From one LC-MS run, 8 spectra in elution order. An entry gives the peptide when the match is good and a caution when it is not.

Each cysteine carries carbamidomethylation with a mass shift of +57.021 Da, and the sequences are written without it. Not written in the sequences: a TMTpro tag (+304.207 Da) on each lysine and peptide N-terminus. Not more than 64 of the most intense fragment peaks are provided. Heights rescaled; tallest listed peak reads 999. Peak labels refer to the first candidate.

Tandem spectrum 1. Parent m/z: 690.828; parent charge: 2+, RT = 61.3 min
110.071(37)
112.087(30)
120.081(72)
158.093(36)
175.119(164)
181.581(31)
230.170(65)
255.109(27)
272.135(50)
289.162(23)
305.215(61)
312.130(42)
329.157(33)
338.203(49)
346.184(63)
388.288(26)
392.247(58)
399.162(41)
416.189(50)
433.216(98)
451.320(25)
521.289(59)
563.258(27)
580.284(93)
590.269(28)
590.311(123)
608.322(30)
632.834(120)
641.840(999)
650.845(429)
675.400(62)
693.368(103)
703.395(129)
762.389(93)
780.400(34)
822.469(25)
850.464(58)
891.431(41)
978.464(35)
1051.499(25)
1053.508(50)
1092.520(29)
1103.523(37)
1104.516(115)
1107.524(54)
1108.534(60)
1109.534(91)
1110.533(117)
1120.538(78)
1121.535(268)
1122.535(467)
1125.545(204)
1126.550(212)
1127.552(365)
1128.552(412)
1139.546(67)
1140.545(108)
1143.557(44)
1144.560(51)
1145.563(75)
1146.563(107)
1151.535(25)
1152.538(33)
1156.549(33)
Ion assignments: y1 +R = 175.119, y2 +N = 289.162, y3 +G = 346.184, y4 +S = 433.216, y5 +F = 580.284, y6 +I = 693.368, b1 +S = 392.247, b2 +E = 521.289, y1-NH3 = 158.093, y2-NH3 = 272.135, y3-NH3 = 329.157, y4-NH3 = 416.189, y5-NH3 = 563.258, y7-H3PO4 = 762.389, y8-H3PO4 = 891.431, b3-H3PO4 = 590.311, b4-H3PO4 = 703.395, b5-H3PO4 = 850.464, parent-H3PO4++ = 641.840, imm R-NH3 = 112.087, imm F = 120.081, tag ion = 305.215
Possible identities:
* SES(ph)IFSGNR, probability 99%
Elemental formula: C49[13C]7H91N14[15N]2O22P; Order not shown by the fragments: none

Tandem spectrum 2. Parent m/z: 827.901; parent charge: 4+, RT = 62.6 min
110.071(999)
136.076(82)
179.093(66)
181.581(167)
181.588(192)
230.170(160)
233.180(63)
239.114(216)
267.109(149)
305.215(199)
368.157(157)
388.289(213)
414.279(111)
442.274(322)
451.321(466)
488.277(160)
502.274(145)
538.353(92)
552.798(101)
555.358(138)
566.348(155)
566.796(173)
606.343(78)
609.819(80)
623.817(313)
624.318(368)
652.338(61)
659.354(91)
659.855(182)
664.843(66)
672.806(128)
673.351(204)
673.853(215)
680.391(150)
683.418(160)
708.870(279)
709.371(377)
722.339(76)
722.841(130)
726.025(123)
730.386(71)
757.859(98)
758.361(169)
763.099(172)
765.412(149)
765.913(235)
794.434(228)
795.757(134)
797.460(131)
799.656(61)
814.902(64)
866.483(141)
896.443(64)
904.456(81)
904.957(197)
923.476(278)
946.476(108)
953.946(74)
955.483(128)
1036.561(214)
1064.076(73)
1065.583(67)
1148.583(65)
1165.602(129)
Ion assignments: y1 +K = 451.321, y2 +D = 566.348, y3 +N = 680.391, y4 +N = 794.434, y5 +E = 923.476, y6 +I = 1036.561, y7 +E = 1165.602, b1 +H = 442.274, b2 +L = 555.358, b3 +Q = 683.418, b4 +N = 797.460, b8++ = 672.806, b9++ +V = 722.339, b10++ +A = 757.859, y7-NH3 = 1148.583, b5-H3PO4 = 866.483, b6-H3PO4++ = 502.274, b7-H3PO4++ = 566.796, b8-H3PO4++ = 623.817, b9-H3PO4++ = 673.351, b10-H3PO4++ = 708.870, b11-H3PO4++ = 765.412, b13-H3PO4++ = 904.456, a1 = 414.279, int(TH) = 239.114, int(HE) = 267.109, int(THE) = 368.157, imm H = 110.071, imm Y = 136.076, tag ion = 305.215, b8-H3PO4++ M+1 = 624.318, b9-H3PO4++ M+1 = 673.853, b10-H3PO4++ M+1 = 709.371, b9++ M+1 = 722.841, b10++ M+1 = 758.361, b11-H3PO4++ M+1 = 765.913
Possible identities:
* HLQNS(ph)HENVAIYDTHEIENNDK, probability 99%
Elemental formula: C126[13C]14H217N36[15N]4O50P; Order not shown by the fragments: S5-N8, I11-H15

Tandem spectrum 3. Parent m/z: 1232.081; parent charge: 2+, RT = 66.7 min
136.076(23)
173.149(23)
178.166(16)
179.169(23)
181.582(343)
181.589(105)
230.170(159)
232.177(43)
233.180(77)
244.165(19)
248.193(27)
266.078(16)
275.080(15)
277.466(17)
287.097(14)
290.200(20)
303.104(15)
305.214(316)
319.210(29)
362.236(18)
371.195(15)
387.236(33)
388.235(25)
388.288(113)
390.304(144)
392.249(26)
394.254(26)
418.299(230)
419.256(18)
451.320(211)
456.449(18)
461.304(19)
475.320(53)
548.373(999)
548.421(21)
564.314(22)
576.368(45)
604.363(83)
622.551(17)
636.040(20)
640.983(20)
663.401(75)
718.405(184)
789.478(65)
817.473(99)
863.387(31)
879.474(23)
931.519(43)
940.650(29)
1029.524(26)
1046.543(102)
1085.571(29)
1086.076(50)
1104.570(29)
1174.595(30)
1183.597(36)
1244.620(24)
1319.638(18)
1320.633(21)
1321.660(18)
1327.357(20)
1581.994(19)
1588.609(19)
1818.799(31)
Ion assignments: y1 +K = 451.320, y2 +P = 548.373, y3 +D = 663.401, y5 +SE = 879.474, b1 +L = 418.299, b2 +G = 475.320, b3 +E = 604.363, b4 +N = 718.405, b5 +V = 817.473, b6 +N = 931.519, b7 +D = 1046.543, b9 +GA = 1174.595, y10-H3PO4 = 1319.638, b7-NH3 = 1029.524, a1 = 390.304, a3 = 576.368, a5 = 789.478, int(NDG) = 287.097, tag ion = 305.214, y10-H3PO4 M+1 = 1320.633
Possible identities:
* LGENVNDGAS(ph)ENSEDPK, probability 95%
Elemental formula: C86[13C]14H162N23[15N]4O42P; Order not shown by the fragments: G8-A9, S10-N12, S13-E14

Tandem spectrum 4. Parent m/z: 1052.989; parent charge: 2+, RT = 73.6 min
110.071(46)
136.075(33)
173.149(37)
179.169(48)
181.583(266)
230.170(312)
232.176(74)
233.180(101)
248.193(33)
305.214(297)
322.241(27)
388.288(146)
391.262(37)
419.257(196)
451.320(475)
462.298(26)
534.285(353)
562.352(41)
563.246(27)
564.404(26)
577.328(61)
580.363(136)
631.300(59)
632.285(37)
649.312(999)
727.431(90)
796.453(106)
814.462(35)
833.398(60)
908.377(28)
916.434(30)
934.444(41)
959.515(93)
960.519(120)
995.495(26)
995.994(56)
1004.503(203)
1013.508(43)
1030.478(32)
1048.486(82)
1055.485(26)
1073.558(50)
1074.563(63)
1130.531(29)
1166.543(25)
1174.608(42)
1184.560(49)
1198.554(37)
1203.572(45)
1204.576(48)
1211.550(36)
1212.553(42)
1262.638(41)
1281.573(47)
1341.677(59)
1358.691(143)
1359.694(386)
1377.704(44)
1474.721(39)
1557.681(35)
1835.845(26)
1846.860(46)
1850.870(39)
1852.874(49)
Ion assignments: y1 +K = 451.320, y2 +E = 580.363, y3 +F = 727.431, b1 +N = 419.257, b2 +D = 534.285, b3 +D = 649.312, b5 +PS = 833.398, b6 +T = 934.444, b7 +N = 1048.486, b8 +Y = 1211.550, y2-H2O = 562.352, y4-H3PO4 = 796.453, y5-H3PO4 = 959.515, y6-H3PO4 = 1073.558, y7-H3PO4 = 1174.608, y9-H3PO4 = 1358.691, b3-H2O = 631.300, b3-NH3 = 632.285, b6-H2O = 916.434, b7-H2O = 1030.478, a1 = 391.262, int(PSTNY) = 563.246, imm Y = 136.075, tag ion = 305.214, y6-H3PO4 M+1 = 1074.563, b8 M+1 = 1212.553
Possible identities:
* NDDPSTNYS(ph)FEK, probability 99%
Elemental formula: C76[13C]14H136N17[15N]4O34P; Order not shown by the fragments: P4-S5

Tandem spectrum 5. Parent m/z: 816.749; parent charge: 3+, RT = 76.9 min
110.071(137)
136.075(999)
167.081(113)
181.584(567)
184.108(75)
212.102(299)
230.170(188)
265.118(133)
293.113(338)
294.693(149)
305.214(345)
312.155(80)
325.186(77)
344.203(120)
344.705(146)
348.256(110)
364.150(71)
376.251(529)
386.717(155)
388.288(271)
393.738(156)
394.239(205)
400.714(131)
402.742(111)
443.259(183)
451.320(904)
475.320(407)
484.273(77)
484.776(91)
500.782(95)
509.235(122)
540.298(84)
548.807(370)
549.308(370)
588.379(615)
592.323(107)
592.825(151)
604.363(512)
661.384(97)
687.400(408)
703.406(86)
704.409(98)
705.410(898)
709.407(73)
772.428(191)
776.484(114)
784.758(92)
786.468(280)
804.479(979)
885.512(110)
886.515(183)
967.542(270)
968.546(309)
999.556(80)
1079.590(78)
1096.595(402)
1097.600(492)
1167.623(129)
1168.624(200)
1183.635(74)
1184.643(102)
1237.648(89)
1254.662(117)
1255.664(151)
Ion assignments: y1 +K = 451.320, y2 +H = 588.379, y2++ = 294.693, y3 +D = 703.406, b1 +A = 376.251, b2 +V = 475.320, b3 +E = 604.363, b4 +T = 705.410, b5 +V = 804.479, b6 +Y = 967.542, b7 +E = 1096.595, b8 +A = 1167.623, b9 +S = 1254.662, y4-H3PO4 = 772.428, y4-H3PO4++ = 386.717, y5-H3PO4 = 885.512, y5-H3PO4++ = 443.259, y6-H3PO4 = 999.556, y7-H3PO4++ = 548.807, y8-H3PO4 = 1183.635, y8-H3PO4++ = 592.323, b4-H2O = 687.400, b5-H2O = 786.468, a1 = 348.256, a5 = 776.484, int(PN-CO) = 184.108, int(PN) = 212.102, int(YE-CO) = 265.118, int(YE) = 293.113, int(PNL) = 325.186, int(YEA) = 364.150, imm H = 110.071, imm Y = 136.075, tag ion = 305.214, y7-H3PO4++ M+1 = 549.308, y8-H3PO4++ M+1 = 592.825, b6 M+1 = 968.546, b7 M+1 = 1097.600, y8-H3PO4 M+1 = 1184.643, b9 M+1 = 1255.664
Possible identities:
* AVETVYEASPNLS(ph)DHK, probability 99%
Elemental formula: C92[13C]14H169N22[15N]4O37P; Order not shown by the fragments: P10-S13

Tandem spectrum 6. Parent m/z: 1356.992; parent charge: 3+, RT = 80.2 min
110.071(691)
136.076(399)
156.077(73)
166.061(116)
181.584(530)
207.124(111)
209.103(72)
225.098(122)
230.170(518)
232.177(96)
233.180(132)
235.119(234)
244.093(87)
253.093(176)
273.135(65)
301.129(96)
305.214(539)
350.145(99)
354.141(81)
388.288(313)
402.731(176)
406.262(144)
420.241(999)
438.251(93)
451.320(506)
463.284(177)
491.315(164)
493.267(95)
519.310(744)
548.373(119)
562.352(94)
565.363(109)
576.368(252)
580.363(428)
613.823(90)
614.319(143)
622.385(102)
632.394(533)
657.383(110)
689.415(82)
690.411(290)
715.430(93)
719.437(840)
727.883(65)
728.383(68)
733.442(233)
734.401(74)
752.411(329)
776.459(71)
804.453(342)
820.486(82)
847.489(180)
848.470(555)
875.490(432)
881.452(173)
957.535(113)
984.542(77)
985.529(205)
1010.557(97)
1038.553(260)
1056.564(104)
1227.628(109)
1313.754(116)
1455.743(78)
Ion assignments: y1 +K = 451.320, y2 +E = 580.363, y4 +GD = 752.411, y5 +E = 881.452, y6 +K = 1313.754, y6++ = 657.383, b1 +D = 420.241, b2 +V = 519.310, b3 +I = 632.394, b4 +T = 733.442, b5 +N = 847.489, b6 +H = 984.542, b9++ +AGN = 613.823, y2-H2O = 562.352, y4-H2O = 734.401, b4-H2O = 715.430, b7-NH3 = 1038.553, a2 = 491.315, int(HA) = 209.103, int(EN) = 244.093, imm H = 110.071, tag ion = 305.214
Possible identities:
* DVITNHAGNINVNS(ph)ENGS(ph)NVEIKEGDEK, probability 90%
Elemental formula: C146[13C]21H275N41[15N]6O65P2; Order not shown by the fragments: A7-N9, I10-I22, G25-D26

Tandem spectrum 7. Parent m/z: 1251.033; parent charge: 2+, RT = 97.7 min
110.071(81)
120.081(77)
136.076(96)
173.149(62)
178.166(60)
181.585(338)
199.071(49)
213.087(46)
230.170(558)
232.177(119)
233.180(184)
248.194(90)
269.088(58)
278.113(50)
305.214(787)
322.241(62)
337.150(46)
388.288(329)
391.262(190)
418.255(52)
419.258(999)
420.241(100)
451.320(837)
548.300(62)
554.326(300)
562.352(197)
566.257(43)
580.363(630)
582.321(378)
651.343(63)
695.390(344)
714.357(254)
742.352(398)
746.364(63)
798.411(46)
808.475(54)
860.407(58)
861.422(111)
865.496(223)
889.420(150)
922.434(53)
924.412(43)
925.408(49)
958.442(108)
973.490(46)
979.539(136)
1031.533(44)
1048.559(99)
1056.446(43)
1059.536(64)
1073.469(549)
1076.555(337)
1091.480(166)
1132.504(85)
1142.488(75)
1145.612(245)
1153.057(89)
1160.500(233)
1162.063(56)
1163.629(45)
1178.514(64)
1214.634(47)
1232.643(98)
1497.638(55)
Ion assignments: y1 +K = 451.320, y2 +E = 580.363, y3 +D = 695.390, y4 +I = 808.475, y5 +G = 865.496, y6 +N = 979.539, b1 +N = 419.258, b2 +Y = 582.321, b3 +C = 742.352, b4 +F = 889.420, b6 +SD = 1091.480, y2-H2O = 562.352, y7-H3PO4 = 1048.559, y8-H3PO4 = 1145.612, b5-H2O = 958.442, b6-H2O = 1073.469, b7-H3PO4 = 1160.500, a1 = 391.262, a2 = 554.326, a3 = 714.357, a4 = 861.422, imm F = 120.081, imm Y = 136.076, tag ion = 305.214
Possible identities:
* NYCFSDS(ph)PS(ph)NGIDEK, probability 70%
* NYCFS(ph)DSPS(ph)NGIDEK, probability 25%

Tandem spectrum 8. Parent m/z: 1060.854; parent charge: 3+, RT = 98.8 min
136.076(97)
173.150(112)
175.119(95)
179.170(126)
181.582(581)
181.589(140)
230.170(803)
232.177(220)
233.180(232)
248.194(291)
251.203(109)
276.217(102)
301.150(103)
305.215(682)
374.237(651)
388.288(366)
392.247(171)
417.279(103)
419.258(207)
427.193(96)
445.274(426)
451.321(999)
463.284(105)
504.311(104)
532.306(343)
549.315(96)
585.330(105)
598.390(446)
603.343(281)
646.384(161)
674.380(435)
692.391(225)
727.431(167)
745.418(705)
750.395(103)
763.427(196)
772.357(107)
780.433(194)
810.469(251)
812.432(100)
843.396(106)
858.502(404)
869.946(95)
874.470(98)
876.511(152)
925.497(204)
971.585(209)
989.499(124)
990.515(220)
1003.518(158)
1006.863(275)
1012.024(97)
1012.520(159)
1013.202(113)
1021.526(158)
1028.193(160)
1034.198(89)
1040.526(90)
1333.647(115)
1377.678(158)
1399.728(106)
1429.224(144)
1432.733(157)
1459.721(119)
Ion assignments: y1 +K = 451.321, y2 +F = 598.390, y3 +E = 727.431, y4 +M(ox) = 874.470, y5 +D = 989.499, y8++ +SKD = 812.432, y9++ +D = 869.946, b1 +S = 392.247, b2 +A = 463.284, b5 +S(ph)AA = 772.357, b6 +A = 843.396, y4-CH4SO = 810.469, y5-CH4SO = 925.497, y6-CH4SO = 1040.526, y8-CH4SO++ = 780.433, b2-H2O = 445.274, b3-H3PO4 = 532.306, b4-H3PO4 = 603.343, b5-H3PO4 = 674.380, b6-H3PO4 = 745.418, b7-H3PO4 = 858.502, b8-H3PO4 = 971.585, b12-H3PO4 = 1459.721, parent-H3PO4+++ = 1028.193, int(DDSK) = 750.395, tag ion = 305.215
Possible identities:
* SAS(ph)AAAILEEDDSKDDM(ox)EFK, probability 95%
* S(ph)ASAAAILEEDDSKDDM(ox)EFK, probability 5%
Elemental formula: C114[13C]21H218N25[15N]6O51PS; Order not shown by the fragments: S3-A5, I7-D11, S13-D15

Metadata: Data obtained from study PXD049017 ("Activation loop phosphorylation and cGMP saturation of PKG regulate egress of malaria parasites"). The sample is from Plasmodium falciparum 3D7. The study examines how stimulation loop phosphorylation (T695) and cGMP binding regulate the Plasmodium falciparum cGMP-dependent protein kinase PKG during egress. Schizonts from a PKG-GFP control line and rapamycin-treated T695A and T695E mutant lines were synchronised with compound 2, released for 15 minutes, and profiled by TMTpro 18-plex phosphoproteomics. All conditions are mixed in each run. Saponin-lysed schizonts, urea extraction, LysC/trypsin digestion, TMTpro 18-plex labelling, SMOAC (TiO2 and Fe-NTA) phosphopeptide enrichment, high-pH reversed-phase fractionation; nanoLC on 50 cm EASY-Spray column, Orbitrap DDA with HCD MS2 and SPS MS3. Sample conditions: strain: 3D7; material: schizonts; treatment: compound 2 for 2 h then washout for 15 min; extract: phosphopeptides (SMOAC TiO2 and Fe-NTA), high pH reversed-phase fraction; tmt mix: PKG-GFP control, pkg T695A and pkg T695E lines (rapamycin treated), 3 biological x 2 technical replicates; fraction: 4. Proteins were cut into peptides with trypsin. The peptide ions were fragmented by HCD; the mass spectrometer was Orbitrap Eclipse.